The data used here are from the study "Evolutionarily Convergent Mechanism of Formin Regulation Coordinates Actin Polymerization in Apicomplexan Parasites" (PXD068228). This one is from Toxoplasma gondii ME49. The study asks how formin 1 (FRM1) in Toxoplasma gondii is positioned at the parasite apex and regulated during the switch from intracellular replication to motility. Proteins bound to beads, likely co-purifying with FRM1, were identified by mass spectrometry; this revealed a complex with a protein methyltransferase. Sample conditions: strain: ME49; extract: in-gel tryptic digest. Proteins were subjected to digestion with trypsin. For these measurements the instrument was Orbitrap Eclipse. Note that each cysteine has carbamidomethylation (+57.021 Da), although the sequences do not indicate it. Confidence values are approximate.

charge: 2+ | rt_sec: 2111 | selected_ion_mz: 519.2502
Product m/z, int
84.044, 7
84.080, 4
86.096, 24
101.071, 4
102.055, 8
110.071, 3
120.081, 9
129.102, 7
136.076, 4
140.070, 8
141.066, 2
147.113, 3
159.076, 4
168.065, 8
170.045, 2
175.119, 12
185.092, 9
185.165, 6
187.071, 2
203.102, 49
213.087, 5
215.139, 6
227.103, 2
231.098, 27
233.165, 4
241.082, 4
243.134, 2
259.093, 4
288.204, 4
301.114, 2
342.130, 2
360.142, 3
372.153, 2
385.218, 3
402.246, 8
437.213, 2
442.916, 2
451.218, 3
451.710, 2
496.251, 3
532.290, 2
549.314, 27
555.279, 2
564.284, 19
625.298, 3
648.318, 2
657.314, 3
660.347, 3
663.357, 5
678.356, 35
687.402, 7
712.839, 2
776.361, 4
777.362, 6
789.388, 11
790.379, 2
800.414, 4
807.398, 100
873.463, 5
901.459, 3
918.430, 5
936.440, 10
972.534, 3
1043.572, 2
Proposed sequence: TEEEFNIR
P(correct): 99%
Formula: C44H68N12O17
Precursor error: +3.2 ppm
Intensity explained: 68%
Bonds covered: 7 of 7
Observed mass: 1036.486 Da
Order not fixed by the main ion series: none
Fragment matches: E-H2O immonium at 84.044, L/I immonium at 86.096, E immonium at 102.055, F immonium at 120.081, y1 at 175.119, a2 at 203.102, b2-H2O at 213.087, b2 at 231.098, EE-H2O internal at 241.082, EE internal at 259.093, y2 at 288.204, b3-H2O at 342.130, b3 at 360.142, y3-NH3 at 385.218, y3 at 402.246, y4-NH3 at 532.290, y4 at 549.314, y5-H2O at 660.347, y5 at 678.356, y6-H2O at 789.388, y6-NH3 at 790.379, y6 at 807.398, y7-H2O at 918.430, y7 at 936.440
Another precursor seems to contribute: IEGEPETHVNFQR, 3+, precursor 519.25. Ions: b2 at 243.134, y4 at 564.284, y5 at 663.357, y6 at 800.414, y7 at 901.459